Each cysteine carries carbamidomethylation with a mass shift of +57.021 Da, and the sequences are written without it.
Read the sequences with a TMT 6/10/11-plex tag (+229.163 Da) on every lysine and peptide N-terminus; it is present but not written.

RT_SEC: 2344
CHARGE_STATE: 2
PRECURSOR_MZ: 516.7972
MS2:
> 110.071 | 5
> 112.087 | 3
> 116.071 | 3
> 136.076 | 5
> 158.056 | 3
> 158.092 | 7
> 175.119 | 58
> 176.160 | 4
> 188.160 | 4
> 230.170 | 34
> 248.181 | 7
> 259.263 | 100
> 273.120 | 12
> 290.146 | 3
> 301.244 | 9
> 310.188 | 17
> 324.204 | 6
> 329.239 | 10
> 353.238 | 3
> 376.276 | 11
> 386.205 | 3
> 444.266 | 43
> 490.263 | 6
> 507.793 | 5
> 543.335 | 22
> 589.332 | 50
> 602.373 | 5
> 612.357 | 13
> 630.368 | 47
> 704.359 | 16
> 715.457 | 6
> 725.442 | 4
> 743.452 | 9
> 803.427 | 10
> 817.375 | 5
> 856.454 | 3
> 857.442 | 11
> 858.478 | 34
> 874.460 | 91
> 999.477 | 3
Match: VDVSIDR 0.99
Formula: C41[13C]4H78N11[15N]O15 | Calculated mass: 1031.5814 Da | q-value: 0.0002 | Source protein: Stage V sporulation protein AE (spoVAEA, P40870) | Protein's organism: Bacillus subtilis | Neutral mass: 1031.580 Da | Residues the ladder does not order: none
Peak identities:
175.12 y1
290.15 y2
490.26 y4
589.33 y5
704.36 y6
329.24 b1
444.27 b2
543.34 b3
630.37 b4
743.45 b5
858.48 b6
158.09 y1-NH3
273.12 y2-NH3
386.21 y3-NH3
612.36 b4-H2O
725.44 b5-H2O
301.24 a1
602.37 a4
715.46 a5
507.79 p-H2O++
112.09 immonium R-NH3
230.17 whole tag

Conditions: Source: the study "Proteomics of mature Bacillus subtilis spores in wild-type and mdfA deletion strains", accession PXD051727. Sample from Bacillus subtilis PY79. Sample conditions: strain: PY79; material: mature spores; extract: high pH reversed-phase peptide fraction; fraction: 2. The digestion used trypsin. Mass spectrometer used: Orbitrap Fusion.